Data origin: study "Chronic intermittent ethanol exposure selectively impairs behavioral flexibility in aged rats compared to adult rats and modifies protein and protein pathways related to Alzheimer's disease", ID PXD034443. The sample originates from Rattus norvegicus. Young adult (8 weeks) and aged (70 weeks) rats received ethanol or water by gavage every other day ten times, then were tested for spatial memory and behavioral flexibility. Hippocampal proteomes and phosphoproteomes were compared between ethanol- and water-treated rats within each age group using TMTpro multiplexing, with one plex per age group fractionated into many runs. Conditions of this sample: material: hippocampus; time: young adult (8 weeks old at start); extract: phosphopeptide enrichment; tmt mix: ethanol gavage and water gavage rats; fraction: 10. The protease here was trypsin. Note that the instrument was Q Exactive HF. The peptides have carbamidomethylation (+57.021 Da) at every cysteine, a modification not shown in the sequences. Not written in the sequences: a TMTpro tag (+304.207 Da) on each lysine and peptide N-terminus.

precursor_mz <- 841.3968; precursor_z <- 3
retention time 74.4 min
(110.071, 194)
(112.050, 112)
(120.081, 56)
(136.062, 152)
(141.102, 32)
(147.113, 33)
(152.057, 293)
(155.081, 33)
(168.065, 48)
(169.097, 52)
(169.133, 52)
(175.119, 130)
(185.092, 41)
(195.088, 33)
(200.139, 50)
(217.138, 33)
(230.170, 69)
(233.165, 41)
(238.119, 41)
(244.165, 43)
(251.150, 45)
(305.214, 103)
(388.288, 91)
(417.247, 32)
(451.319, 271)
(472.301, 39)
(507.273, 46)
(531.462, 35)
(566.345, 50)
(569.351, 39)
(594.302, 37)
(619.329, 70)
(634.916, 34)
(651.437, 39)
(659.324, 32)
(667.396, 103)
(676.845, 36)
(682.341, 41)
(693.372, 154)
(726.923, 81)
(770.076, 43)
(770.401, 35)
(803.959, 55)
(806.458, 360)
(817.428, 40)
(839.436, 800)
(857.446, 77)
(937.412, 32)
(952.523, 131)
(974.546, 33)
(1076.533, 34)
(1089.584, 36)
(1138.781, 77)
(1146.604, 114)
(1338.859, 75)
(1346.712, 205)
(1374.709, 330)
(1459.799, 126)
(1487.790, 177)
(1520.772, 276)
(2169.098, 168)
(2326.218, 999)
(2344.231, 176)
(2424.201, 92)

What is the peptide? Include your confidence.
SDSVLPAS(+79.97)HGHLPQAGS(+79.97)LER, probability 99%

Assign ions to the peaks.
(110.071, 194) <H immonium>
(112.050, 112) <n/a>
(120.081, 56) <n/a>
(136.062, 152) <n/a>
(141.102, 32) <n/a>
(147.113, 33) <n/a>
(152.057, 293) <n/a>
(155.081, 33) <n/a>
(168.065, 48) <n/a>
(169.097, 52) <n/a>
(169.133, 52) <n/a>
(175.119, 130) <y1>
(185.092, 41) <n/a>
(195.088, 33) <n/a>
(200.139, 50) <n/a>
(217.138, 33) <n/a>
(230.170, 69) <n/a>
(233.165, 41) <n/a>
(238.119, 41) <n/a>
(244.165, 43) <n/a>
(251.150, 45) <n/a>
(305.214, 103) <whole tag>
(388.288, 91) <n/a>
(417.247, 32) <y3>
(451.319, 271) <n/a>
(472.301, 39) <n/a>
(507.273, 46) <b2>
(531.462, 35) <n/a>
(566.345, 50) <n/a>
(569.351, 39) <n/a>
(594.302, 37) <b3>
(619.329, 70) <b10-H3PO4++>
(634.916, 34) <n/a>
(651.437, 39) <n/a>
(659.324, 32) <n/a>
(667.396, 103) <n/a>
(676.845, 36) <n/a>
(682.341, 41) <n/a>
(693.372, 154) <b4>
(726.923, 81) <n/a>
(770.076, 43) <n/a>
(770.401, 35) <n/a>
(803.959, 55) <n/a>
(806.458, 360) <b5>
(817.428, 40) <n/a>
(839.436, 800) <y8-H3PO4>
(857.446, 77) <n/a>
(937.412, 32) <y8>
(952.523, 131) <y9-H3PO4>
(974.546, 33) <b7>
(1076.533, 34) <n/a>
(1089.584, 36) <y10-H3PO4>
(1138.781, 77) <n/a>
(1146.604, 114) <y11-H3PO4>
(1338.859, 75) <n/a>
(1346.712, 205) <n/a>
(1374.709, 330) <b11-H3PO4>
(1459.799, 126) <n/a>
(1487.790, 177) <b12-H3PO4>
(1520.772, 276) <n/a>
(2169.098, 168) <n/a>
(2326.218, 999) <n/a>
(2344.231, 176) <n/a>
(2424.201, 92) <n/a>

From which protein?
Misshapen-like kinase 1 (Mink1, F1LP90), residues 749 to 768.

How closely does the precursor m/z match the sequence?
The theoretical value, m/z 841.3969, yields a relative error of -0.1 ppm.

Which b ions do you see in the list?
b2, b3, b4, b5 and b7.